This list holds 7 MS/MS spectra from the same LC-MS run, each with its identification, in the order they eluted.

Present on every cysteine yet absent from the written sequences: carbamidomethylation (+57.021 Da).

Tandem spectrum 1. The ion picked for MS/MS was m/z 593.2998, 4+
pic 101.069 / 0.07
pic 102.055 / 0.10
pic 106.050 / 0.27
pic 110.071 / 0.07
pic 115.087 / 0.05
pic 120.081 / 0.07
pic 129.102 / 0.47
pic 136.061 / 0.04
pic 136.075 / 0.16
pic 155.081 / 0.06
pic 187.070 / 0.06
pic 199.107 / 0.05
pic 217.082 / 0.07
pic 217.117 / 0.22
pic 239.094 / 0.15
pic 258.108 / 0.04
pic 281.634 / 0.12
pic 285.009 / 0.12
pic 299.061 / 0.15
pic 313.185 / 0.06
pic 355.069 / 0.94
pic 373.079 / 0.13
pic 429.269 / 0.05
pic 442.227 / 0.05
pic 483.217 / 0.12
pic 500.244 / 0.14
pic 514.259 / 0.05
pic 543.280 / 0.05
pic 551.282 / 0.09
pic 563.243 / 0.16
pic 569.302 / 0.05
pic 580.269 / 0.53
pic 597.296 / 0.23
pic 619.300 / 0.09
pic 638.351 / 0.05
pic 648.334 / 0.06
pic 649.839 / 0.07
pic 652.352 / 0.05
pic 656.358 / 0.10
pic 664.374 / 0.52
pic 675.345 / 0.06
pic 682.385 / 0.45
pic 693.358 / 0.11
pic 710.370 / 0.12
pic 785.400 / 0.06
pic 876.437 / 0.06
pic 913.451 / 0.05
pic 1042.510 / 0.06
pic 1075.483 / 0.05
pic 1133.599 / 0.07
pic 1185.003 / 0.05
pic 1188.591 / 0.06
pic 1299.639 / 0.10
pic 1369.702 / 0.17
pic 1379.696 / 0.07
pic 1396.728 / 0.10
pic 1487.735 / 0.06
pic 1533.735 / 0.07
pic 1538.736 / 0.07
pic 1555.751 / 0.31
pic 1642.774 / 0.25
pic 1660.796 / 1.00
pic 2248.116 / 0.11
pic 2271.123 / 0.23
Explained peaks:
- 102.055: imm. E
- 106.050: y1
- 217.082: y2-H2O
- 258.108: b2
- 313.185: internal PSK
- 442.227: internal PSKE
- 483.217: b4-NH3
- 500.244: b4
- 514.259: internal QEKQ
- 569.302: a5
- 580.269: b5-NH3
- 597.296: b5
- 619.300: y6
- 656.358: internal PSKETI
- 682.385: a6
- 693.358: b6-NH3
- 710.370: b6
- 876.437: b15^2+
- 1133.599: b10-H2O
- 1642.774: y15-H2O
- 1660.796: y15
- 2248.116: b20-NH3
Top candidate: QEKNPLPSKETIEQEKQAGES
Certainty: probable
Alternatives: none
Modified residues: none

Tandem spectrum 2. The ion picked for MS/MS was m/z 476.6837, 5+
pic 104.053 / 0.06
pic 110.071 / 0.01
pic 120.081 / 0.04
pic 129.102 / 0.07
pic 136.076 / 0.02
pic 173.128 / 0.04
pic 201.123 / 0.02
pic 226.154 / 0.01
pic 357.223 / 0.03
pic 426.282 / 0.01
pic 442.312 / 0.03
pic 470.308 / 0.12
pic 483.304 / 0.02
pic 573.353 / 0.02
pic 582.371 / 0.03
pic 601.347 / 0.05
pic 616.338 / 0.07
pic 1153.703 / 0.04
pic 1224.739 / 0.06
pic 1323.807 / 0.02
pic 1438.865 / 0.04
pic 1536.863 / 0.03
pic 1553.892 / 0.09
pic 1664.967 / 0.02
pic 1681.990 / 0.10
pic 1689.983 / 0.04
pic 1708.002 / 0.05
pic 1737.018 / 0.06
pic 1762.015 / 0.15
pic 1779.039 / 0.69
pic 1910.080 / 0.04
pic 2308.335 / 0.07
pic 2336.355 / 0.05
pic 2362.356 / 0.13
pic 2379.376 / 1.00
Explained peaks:
- 104.053: imm. M
- 120.081: b2-NH3^2+
- 173.128: internal VT-CO
- 201.123: internal VT
- 226.154: internal PK
- 357.223: b3
- 442.312: a4
- 470.308: b4
- 573.353: a5
- 601.347: b5
- 1438.865: y12
- 1536.863: y13-NH3
- 1553.892: y13
- 1664.967: y14-NH3
- 1681.990: y14
- 1762.015: y15-NH3
- 1779.039: y15
- 1910.080: y16
- 2379.376: p
Top candidate: RVTIMPKDIQLARRIRGERA
Certainty: probable
Alternatives: none
Modified residues: none

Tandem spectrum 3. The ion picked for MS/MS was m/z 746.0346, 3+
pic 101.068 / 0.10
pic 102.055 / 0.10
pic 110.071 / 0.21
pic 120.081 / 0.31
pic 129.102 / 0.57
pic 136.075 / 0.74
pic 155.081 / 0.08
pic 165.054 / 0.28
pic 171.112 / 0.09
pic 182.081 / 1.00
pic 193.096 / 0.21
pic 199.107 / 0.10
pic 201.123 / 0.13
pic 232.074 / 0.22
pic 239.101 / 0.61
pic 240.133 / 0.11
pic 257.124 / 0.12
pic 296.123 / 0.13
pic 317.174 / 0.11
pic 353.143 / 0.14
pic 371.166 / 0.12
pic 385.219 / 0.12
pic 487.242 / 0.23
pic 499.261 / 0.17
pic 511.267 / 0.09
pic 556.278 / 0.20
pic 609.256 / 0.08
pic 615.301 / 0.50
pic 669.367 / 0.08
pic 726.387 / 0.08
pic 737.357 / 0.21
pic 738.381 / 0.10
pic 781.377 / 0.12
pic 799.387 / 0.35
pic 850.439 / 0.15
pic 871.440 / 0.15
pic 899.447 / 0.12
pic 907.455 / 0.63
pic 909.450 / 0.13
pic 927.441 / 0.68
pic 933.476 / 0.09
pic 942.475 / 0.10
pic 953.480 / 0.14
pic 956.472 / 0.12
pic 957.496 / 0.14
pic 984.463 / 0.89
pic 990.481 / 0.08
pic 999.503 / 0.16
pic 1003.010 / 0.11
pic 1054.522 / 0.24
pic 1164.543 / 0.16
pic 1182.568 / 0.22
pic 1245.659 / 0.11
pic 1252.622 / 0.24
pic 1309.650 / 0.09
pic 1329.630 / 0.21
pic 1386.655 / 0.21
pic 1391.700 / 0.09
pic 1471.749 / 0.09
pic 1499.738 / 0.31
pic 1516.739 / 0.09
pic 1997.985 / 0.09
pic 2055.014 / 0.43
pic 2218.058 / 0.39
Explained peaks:
- 120.081: imm. F
- 136.075: imm. Y
- 155.081: internal GP
- 171.112: internal GI
- 182.081: y1
- 199.107: internal PT
- 232.074: b2
- 239.101: y2
- 257.124: internal GGAA
- 296.123: y3
- 353.143: y4
- 487.242: b4
- 609.256: y8
- 615.301: b5
- 737.357: y9
- 781.377: b7-H2O
- 799.387: b7
- 850.439: y10
- 871.440: b17^2+
- 899.447: a8
- 907.455: y11
- 927.441: b8
- 933.476: b19-H2O^2+
- 942.475: b19^2+
- 953.480: y20^2+
- 956.472: a9
- 984.463: b9
- 990.481: b21-H2O^2+
- 999.503: b21^2+
- 1003.010: y21^2+
- 1054.522: y12
- 1164.543: b11-H2O
- 1182.568: b11
- 1252.622: y14
- 1309.650: y15
- 1329.630: b12
- 1386.655: b13
- 1471.749: a14
- 1499.738: b14
- 1997.985: b21
- 2055.014: b22
Top candidate: ACVRQPSQGPTFGIKGGAAGGGY
Certainty: secure
Alternatives: none
Modified residues: only the fixed ones

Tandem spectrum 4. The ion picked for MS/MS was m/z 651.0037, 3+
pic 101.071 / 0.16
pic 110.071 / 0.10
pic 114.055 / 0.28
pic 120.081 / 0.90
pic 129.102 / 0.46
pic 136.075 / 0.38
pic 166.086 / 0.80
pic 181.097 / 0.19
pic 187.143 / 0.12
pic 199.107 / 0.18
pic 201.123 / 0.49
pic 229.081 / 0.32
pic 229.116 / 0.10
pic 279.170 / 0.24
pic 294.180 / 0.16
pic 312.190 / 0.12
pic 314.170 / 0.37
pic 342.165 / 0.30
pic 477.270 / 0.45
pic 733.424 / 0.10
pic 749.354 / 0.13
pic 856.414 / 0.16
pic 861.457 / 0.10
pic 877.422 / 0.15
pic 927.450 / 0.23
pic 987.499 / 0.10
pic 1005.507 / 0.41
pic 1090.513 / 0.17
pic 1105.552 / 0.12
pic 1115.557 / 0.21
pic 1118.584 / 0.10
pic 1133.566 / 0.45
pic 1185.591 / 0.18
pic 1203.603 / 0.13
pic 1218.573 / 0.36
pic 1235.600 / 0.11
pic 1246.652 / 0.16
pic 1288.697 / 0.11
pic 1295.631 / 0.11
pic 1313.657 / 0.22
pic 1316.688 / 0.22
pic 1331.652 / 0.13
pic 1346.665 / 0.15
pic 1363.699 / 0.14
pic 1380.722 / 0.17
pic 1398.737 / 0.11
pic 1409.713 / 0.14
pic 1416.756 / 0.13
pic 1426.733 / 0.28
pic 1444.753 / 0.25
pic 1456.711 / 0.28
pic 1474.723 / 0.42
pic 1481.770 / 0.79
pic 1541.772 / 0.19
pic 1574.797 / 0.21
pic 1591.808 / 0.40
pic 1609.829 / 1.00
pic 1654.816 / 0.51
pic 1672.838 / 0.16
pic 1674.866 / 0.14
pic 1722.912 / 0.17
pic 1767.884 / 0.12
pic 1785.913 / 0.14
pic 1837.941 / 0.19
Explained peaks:
- 101.071: imm. Q
- 114.055: b1
- 120.081: imm. F
- 136.075: imm. Y
- 166.086: y1
- 181.097: internal PT-H2O
- 199.107: internal PT
- 201.123: internal DI-CO
- 229.081: b2
- 229.116: internal DI
- 279.170: y2
- 294.180: internal PTI-H2O
- 312.190: internal PTI
- 314.170: a3
- 342.165: b3
- 477.270: y4
- 733.424: y6
- 856.414: b7
- 927.450: b8
- 1090.513: b9
- 1218.573: b10
- 1346.665: b11
- 1363.699: y11-NH3
- 1380.722: y11
- 1456.711: b12-H2O
- 1474.723: b12
- 1481.770: y12
- 1591.808: y13-H2O
- 1609.829: y13
- 1654.816: b14-H2O
- 1672.838: b14
- 1722.912: y14
- 1767.884: b15-H2O
- 1785.913: b15
- 1837.941: y15
Top candidate: (+42.01)-ADIQTERAYQKQPTIF
Certainty: secure
Alternatives: none
Modified residues: acetylation on the N-terminus

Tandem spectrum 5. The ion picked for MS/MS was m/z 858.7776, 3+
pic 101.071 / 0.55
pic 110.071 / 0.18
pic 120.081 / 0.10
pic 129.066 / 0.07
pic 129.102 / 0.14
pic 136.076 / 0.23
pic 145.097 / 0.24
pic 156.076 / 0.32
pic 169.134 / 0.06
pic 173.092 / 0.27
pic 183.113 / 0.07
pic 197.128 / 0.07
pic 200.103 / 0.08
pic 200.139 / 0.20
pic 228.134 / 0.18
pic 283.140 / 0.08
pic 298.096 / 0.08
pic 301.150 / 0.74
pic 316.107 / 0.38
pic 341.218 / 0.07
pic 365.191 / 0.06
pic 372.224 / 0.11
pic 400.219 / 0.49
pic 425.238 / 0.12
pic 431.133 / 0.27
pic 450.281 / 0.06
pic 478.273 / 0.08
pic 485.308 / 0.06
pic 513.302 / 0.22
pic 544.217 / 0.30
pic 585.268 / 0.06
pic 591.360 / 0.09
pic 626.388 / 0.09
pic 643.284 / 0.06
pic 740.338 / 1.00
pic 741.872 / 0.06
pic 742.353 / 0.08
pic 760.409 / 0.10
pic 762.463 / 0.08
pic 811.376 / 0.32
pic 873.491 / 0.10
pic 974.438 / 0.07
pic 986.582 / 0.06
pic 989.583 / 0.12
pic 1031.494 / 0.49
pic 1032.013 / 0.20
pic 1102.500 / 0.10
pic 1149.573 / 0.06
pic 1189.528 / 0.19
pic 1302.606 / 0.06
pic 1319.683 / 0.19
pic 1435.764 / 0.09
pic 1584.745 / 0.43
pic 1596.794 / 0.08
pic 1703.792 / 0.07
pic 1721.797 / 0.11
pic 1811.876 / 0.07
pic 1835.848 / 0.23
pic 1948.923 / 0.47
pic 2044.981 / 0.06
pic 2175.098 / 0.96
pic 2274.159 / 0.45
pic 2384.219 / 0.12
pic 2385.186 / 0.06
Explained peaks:
- 101.071: imm. Q
- 110.071: imm. H
- 129.066: internal AG
- 136.076: imm. Y
- 145.097: a2
- 156.076: y1
- 169.134: internal PV-CO
- 173.092: b2
- 197.128: internal PV
- 200.103: internal AQ
- 200.139: internal QV-CO
- 228.134: internal QV
- 283.140: b3-H2O
- 298.096: y2-H2O
- 301.150: b3
- 316.107: y2
- 341.218: internal QVI
- 365.191: internal LNH
- 372.224: a4
- 400.219: b4
- 425.238: internal PVLD
- 431.133: y3
- 478.273: internal ILNH
- 485.308: a5
- 513.302: b5
- 544.217: y4
- 585.268: internal PVLDC
- 626.388: b6
- 643.284: y5
- 740.338: y6
- 811.376: y7
- 974.438: y8
- 1102.500: y10
- 1189.528: y11
- 1302.606: y12
- 1584.745: y15
- 1703.792: y16-H2O
- 1721.797: y16
- 1835.848: y17
- 1948.923: y18
- 2044.981: y19-NH3
- 2175.098: y20
- 2274.159: y21
- 2384.219: y22-H2O
- 2385.186: y22-NH3
Top candidate: TAQVIILNHPGQISAGYAPVLDCH
Certainty: secure
Alternatives: none
Modified residues: only the fixed ones

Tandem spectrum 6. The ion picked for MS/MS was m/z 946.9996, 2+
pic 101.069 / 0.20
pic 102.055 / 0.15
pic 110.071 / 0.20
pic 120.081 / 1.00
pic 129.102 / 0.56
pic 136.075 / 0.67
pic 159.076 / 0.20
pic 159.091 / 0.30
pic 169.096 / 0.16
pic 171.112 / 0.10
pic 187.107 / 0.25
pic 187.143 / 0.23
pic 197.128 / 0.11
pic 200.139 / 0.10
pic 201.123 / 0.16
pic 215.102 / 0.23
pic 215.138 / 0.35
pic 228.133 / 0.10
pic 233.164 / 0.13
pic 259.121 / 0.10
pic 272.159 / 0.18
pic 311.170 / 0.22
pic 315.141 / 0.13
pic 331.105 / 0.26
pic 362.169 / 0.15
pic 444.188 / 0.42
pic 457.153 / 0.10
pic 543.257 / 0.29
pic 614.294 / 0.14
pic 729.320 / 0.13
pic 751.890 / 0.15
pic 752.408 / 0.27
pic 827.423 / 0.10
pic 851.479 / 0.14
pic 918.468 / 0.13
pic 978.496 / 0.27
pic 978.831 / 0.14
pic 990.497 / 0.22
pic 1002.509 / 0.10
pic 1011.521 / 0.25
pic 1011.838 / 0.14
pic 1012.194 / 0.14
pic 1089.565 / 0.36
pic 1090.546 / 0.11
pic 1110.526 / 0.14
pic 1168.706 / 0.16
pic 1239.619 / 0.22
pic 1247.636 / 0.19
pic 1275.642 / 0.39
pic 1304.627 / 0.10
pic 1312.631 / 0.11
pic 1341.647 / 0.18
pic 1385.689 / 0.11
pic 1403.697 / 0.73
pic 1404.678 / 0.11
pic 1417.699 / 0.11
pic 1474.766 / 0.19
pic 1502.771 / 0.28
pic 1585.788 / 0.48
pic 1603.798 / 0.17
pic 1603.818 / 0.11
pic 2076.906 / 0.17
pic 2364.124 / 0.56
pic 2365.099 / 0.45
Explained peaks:
- 101.069: a2
- 102.055: y1-H2O
- 136.075: imm. Y
- 159.076: y2-H2O
- 159.091: imm. W
- 272.159: y3-H2O
- 751.890: b13^2+
- 990.497: b9
- 1089.565: b10
- 1275.642: b11
- 1385.689: b12-H2O
- 1403.697: b12
- 1474.766: a13
- 1502.771: b13
- 1603.818: b14
Top candidate: AGYTDNLVRVWQVTIGT
Certainty: probable
Alternatives: none
Modified residues: none

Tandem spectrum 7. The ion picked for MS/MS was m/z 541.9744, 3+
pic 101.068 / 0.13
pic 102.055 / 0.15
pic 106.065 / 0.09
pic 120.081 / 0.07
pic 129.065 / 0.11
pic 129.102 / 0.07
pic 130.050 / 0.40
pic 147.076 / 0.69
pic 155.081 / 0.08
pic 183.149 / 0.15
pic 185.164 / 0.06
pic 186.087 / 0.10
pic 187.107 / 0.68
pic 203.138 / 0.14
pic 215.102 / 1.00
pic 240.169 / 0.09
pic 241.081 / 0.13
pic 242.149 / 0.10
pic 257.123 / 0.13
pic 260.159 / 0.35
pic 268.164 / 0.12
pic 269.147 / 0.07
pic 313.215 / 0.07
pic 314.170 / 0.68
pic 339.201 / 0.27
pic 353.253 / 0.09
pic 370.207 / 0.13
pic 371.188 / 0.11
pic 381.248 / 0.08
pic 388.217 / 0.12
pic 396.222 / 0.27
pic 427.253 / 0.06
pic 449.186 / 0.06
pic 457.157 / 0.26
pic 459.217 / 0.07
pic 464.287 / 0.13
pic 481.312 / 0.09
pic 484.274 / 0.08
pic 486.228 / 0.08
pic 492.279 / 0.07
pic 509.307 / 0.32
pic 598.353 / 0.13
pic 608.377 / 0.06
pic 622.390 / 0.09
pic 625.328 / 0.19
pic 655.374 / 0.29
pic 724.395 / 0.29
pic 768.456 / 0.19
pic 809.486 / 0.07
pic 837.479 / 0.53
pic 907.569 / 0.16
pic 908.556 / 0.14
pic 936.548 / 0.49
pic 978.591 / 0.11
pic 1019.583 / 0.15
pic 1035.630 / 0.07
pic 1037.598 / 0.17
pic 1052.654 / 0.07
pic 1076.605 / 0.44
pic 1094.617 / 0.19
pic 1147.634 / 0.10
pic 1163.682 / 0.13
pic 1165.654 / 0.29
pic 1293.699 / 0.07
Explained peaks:
- 102.055: a1
- 130.050: b1
- 203.138: y2
- 241.081: b2-H2O
- 257.123: internal AGQ
- 314.170: y3-NH3
- 370.207: y4-H2O
- 371.188: y4-NH3
- 388.217: y4
- 625.328: b5
- 724.395: b6
- 809.486: a7
- 837.479: b7
- 908.556: a8
- 936.548: b8
- 1019.583: b9-H2O
- 1037.598: b9
- 1076.605: b10-H2O
- 1094.617: b10
- 1147.634: b11-H2O
- 1165.654: b11
- 1293.699: b13
Top candidate: (+42.01)-SEPIRVLVTGAAGQIA
Certainty: secure
Alternatives: none
Modified residues: acetylation on the N-terminus

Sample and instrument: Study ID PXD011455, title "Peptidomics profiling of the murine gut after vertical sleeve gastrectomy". Material from Mus musculus was analysed. Sample conditions: extract: 80% acetonitrile supernatant, HLB solid phase extraction, reduced and alkylated peptides. Which protease was used? None; the peptides were measured undigested. Mass spectrometer: Q Exactive.